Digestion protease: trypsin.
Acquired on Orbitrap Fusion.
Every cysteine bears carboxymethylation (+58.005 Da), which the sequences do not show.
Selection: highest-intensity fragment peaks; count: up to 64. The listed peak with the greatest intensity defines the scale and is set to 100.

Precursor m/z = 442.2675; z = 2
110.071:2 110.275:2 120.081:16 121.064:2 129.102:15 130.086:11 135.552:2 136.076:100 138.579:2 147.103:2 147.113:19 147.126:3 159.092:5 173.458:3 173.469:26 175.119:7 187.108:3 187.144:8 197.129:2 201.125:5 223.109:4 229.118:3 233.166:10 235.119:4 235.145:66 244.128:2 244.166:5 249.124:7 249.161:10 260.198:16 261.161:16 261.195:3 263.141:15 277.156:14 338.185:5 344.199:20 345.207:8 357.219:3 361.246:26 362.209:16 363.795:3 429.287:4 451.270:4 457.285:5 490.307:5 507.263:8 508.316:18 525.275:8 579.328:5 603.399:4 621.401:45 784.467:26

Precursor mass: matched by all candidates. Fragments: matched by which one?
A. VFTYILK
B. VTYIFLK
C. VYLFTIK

Candidate C.

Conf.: 0.99
What each peak is: Y immonium (136.076) | a2 (235.145) | y5 (621.401) | y3 (361.246) | y6 (784.467) | internal-LFT-H2O (344.199) | y1 (147.113) | y4 (508.316) | internal-LFT (362.209) | internal-LF (261.161) | y2 (260.198) | F immonium (120.081) | b2 (263.141) | y1-H2O (129.102) | internal-YL (277.156) | y1-NH3 (130.086) | internal-YL-CO (249.161) | internal-LF-CO (233.166) | internal-YLFT (525.275) | internal-FT (249.124) | y4-H2O (490.307) | y5-H2O (603.399)